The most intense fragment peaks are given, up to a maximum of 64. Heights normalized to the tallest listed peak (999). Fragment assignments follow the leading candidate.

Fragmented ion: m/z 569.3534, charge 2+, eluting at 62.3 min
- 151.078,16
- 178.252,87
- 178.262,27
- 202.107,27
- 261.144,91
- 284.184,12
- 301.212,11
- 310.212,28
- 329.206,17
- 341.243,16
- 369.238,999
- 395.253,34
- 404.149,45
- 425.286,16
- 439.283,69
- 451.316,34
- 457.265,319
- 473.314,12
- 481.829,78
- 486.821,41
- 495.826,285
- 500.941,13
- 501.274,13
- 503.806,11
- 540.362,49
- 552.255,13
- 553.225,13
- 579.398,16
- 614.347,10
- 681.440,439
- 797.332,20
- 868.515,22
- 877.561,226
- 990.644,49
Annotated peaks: 261.14 (y2+), 457.27 (y4+), 868.52 (y8+), 681.44 (b6+), 877.56 (b8+), 439.28 (b8++), 990.64 (b9+), 495.83 (b9++), 503.81 (y9-H2O++), 486.82 (b9-H2O++), 310.21 (int(LPV))
Candidates, best first:
1. LRQGLLPVLE (confidence 0.90)
Mods: none
Precursor error: +0.4 ppm
Intensity explained: 50%
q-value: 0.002
Measured neutral mass: 1136.692 Da

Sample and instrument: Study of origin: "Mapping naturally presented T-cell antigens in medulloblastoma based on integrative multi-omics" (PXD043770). Sample: Homo sapiens. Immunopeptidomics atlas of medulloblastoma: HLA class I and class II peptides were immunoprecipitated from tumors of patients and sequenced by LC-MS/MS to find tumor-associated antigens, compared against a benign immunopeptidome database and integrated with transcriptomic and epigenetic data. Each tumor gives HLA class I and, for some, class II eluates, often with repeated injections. Recorded for this sample: material: brain tumor tissue; clinical group: medulloblastoma; extract: HLA class I immunoprecipitation (W6/32). There was no protease digestion in this experiment. MS2 spectra: CID, acquired on Orbitrap Fusion Lumos.